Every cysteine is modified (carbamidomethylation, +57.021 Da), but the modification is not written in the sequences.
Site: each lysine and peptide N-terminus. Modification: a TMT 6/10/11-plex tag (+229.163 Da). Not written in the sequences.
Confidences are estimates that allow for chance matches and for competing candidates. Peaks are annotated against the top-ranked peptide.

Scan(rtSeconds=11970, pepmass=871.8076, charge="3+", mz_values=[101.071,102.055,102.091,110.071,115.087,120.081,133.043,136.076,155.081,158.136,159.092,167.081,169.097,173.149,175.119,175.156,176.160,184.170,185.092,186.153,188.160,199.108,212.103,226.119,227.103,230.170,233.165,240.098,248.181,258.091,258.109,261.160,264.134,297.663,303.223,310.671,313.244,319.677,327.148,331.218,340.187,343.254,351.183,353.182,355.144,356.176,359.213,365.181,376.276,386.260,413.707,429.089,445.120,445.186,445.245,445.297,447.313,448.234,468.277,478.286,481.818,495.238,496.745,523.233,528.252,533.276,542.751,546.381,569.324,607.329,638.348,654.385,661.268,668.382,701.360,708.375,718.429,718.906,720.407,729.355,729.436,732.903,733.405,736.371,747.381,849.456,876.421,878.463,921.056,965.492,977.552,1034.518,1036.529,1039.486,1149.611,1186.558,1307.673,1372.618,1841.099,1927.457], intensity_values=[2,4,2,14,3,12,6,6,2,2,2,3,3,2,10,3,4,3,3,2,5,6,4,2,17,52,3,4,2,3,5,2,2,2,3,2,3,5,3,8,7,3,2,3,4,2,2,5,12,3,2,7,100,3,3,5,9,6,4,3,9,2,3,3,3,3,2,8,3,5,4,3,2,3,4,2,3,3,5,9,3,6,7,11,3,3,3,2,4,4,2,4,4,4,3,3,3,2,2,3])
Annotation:
102.055 → imm. E
120.081 → imm. F
133.043 → imm. C(cam)
230.170 → intact tag
303.223 → a1
331.218 → b1
376.276 → y1
447.313 → y2
478.286 → b2
546.381 → y3
607.329 → b3
668.382 → b7++
708.375 → a4
718.429 → y5
732.903 → b8++
733.405 → b8++ M+1
736.371 → b4
849.456 → b5
878.463 → y6
965.492 → y7
1034.518 → b14++
1036.529 → y8
1149.611 → y9
Assignment: TFEEIKEEIASCGDVAK, high
PTMs: only the fixed ones; Calculated monoisotopic mass: 2612.3976 Da; Error: +1.3 ppm; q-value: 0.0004; From protein: Carboxypeptidase Q (CPQ, Q9Y646); Observed mass: 2612.401 Da; Order taken from the database: K6-E7, G13-D14

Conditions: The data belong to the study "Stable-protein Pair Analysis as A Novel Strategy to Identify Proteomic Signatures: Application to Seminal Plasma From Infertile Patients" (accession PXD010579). Sample species: Homo sapiens. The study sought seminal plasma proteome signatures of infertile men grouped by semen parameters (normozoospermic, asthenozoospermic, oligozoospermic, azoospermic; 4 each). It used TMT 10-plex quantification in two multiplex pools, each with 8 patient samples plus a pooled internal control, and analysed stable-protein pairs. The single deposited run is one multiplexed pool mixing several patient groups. Sample details: material: seminal plasma. Digestion was done with trypsin. Instrument: LTQ Orbitrap Velos, HCD.